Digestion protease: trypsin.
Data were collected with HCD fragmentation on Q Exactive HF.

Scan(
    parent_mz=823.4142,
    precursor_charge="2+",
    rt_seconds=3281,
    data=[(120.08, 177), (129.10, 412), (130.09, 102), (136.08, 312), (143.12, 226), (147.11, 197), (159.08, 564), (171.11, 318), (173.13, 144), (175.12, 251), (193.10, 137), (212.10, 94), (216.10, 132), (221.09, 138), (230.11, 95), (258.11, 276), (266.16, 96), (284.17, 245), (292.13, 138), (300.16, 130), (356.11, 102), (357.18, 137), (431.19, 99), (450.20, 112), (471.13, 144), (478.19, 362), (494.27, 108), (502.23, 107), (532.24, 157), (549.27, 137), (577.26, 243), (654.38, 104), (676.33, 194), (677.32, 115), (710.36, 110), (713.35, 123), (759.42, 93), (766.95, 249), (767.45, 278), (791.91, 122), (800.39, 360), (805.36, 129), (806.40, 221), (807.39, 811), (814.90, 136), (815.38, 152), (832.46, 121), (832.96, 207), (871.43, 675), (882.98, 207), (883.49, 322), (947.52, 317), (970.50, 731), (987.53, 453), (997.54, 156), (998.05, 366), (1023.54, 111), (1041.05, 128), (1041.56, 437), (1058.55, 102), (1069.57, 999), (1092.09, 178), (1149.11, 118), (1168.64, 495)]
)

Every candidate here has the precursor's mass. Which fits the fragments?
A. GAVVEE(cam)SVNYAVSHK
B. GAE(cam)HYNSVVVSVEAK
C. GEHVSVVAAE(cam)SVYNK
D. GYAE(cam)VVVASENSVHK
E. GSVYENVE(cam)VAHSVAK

Option D, GYAE(cam)VVVASENSVHK.

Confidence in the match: 0.90
Ion assignments: y1-H2O (129.10); y1-NH3 (130.09); Y immonium (136.08); y1 (147.11); a2 (193.10); b2 (221.09); y2-H2O (266.16); y2 (284.17); b3 (292.13); int AE(cam)V (357.18); a4 (450.20); b4 (478.19); a5 (549.27); b5 (577.26); b6 (676.33); y6 (713.35); y7 (800.39); prec-NH3(2+) (814.90); y8 (871.43); y9 (970.50); y10 (1069.57); y11 (1168.64)